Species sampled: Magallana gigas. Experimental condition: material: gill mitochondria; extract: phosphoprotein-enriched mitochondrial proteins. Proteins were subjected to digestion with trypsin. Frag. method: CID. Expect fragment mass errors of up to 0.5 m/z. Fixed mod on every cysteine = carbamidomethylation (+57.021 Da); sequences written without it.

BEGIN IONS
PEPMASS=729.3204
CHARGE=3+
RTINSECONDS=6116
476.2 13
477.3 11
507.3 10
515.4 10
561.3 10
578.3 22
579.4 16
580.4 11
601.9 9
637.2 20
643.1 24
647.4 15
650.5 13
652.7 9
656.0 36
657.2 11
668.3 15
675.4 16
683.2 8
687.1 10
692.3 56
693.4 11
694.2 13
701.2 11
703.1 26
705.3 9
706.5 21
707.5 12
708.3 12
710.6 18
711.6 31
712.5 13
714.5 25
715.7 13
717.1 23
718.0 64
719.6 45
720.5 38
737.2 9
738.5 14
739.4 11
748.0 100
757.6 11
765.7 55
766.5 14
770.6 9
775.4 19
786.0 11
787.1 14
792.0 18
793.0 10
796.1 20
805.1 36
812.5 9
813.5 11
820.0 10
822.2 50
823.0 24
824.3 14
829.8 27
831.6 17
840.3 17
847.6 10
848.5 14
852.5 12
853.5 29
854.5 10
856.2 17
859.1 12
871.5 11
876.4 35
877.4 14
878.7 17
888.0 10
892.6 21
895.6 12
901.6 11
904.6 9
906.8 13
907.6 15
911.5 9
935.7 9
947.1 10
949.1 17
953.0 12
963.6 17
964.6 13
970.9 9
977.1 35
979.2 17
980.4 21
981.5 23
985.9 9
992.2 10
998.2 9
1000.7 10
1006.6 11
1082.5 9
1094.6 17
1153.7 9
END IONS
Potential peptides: {"SQYQANPFENMTQDEIDR": "99%"}
Modified residues: none; Precursor error: +0.5 ppm; Share of listed intensity explained: 25%; Order not fixed by the main ion series: S1-Y3, P7-M11, D14-E15
Annotated peaks: [(748.0, "y12²⁺"), (692.3, "b6"), (805.1, "y13²⁺"), (656.0, "b11²⁺"), (876.4, "y7"), (578.3, "b5"), (706.5, "b12²⁺"), (892.6, "b15²⁺"), (775.4, "y6"), (949.1, "b16²⁺"), (647.4, "y5"), (877.4, "y7+i"), (693.4, "b6+i"), (1006.6, "b17²⁺"), (561.3, "y9²⁺ or b5-NH3"), (507.3, "b4"), (904.6, "y15²⁺")]